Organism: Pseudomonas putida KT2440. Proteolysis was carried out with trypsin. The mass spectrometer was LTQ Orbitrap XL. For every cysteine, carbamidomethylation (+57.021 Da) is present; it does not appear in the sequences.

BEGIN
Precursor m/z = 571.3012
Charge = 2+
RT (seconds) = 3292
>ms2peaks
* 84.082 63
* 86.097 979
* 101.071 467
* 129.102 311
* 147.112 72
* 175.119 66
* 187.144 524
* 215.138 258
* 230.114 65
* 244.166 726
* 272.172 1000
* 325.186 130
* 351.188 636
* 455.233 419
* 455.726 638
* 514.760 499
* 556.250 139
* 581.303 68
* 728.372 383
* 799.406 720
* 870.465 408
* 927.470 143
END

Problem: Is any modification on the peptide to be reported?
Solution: No, there is none to report.

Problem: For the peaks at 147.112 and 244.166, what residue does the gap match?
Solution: Taking the difference yields 97.054, in agreement with proline (P), residue mass 97.053.

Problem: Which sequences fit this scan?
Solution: LTQAFAHEPK - secure, 99%

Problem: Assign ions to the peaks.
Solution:
* 147.11 = y1
* 244.17 = y2
* 581.30 = y5
* 728.37 = y6
* 799.41 = y7
* 927.47 = y8
* 514.76 = y9++
* 215.14 = b2
* 129.10 = y1-H2O
* 455.23 = y8-H2O++
* 455.73 = y8-NH3++
* 325.19 = b3-H2O
* 187.14 = a2
* 230.11 = int TQ
* 84.08 = immonium K-NH3
* 86.10 = immonium L/I
* 101.07 = immonium Q

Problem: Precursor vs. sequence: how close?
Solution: Error in ppm: -4.3 (calculated m/z 571.3037).

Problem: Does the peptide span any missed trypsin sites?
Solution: Count: 0.

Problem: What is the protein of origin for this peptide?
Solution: Magnesium and cobalt efflux protein CorC (corC, Q88DN5), residues 17 to 26.